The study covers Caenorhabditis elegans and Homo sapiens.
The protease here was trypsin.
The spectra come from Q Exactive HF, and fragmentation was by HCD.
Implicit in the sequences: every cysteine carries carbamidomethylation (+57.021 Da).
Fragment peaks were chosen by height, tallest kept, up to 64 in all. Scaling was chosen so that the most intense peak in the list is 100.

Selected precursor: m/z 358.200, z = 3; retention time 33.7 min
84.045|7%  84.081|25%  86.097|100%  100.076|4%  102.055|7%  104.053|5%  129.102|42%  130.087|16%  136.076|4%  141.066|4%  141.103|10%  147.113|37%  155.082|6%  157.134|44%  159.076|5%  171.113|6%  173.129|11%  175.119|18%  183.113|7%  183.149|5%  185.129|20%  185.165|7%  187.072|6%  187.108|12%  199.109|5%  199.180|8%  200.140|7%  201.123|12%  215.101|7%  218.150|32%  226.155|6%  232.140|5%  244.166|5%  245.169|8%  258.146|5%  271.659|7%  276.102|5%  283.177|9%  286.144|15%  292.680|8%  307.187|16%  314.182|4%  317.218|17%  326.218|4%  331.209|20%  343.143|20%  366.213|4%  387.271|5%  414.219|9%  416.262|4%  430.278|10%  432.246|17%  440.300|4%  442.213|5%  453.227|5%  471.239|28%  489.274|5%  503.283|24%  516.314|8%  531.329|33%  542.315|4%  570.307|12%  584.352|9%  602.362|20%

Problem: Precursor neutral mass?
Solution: 1071.578 Da, from (m/z − 1.00728) × 3.

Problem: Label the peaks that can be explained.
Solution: 147.11 y1 | 218.15 y2 | 317.22 y3 | 432.25 y4 | 503.28 y5 | 226.16 b2 | 283.18 b3 | 414.22 b4 | 471.24 b5 | 570.31 b6 | 129.10 y1-H2O | 130.09 y1-NH3 | 200.14 y2-H2O | 201.12 y2-NH3 | 453.23 b5-H2O | 542.32 a6 | 343.14 int(PGMG) | 442.21 int(PGMGV) | 84.08 K-NH3 immonium | 104.05 M immonium

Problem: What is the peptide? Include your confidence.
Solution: {"KPGMGVADVAK": "99%"}

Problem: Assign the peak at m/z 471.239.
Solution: For m/z 471.239, the assignment is b5: the first 5 residues (KPGMG), charge 1+.

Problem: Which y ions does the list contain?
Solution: y1, y2, y3, y4 and y5.